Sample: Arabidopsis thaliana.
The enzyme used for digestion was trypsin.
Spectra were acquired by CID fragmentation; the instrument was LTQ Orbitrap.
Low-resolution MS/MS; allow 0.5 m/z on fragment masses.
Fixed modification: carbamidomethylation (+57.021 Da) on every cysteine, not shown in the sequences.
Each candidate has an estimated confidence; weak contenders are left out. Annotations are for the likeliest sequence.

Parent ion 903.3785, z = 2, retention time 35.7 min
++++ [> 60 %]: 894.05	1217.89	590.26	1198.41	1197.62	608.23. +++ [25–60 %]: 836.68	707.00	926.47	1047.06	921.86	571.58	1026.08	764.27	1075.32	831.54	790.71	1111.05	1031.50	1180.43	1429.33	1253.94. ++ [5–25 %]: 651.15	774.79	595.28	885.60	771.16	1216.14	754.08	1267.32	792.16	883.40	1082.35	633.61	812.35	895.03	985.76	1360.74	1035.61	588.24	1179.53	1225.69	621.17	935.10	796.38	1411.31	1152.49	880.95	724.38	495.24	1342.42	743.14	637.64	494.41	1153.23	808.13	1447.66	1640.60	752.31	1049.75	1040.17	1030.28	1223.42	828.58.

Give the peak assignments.
608.23,y6
707.00,y7
935.10,y9
1082.35,y10
1197.62,y11
1360.74,y12
1447.66,y13
724.38,b6
1198.41,b10
1179.53,y11-H2O
1180.43,b10-H2O or y11-NH3
1342.42,b12 or y12-H2O
894.05,prec-H2O(2+)

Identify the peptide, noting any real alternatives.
{"NMLSYDFDLVGSDQSD": "99%"}

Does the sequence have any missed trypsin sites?
None were missed.

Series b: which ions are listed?
b6 and b10.

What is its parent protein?
Two-component response regulator-like APRR1 (APRR1, Q9LKL2), residues 150 to 165 (not unique: other genes encoding it, 1).

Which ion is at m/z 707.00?
You are looking at y7 at m/z 707.00, which corresponds to the last 7 residues (VGSDQSD), charge 1+.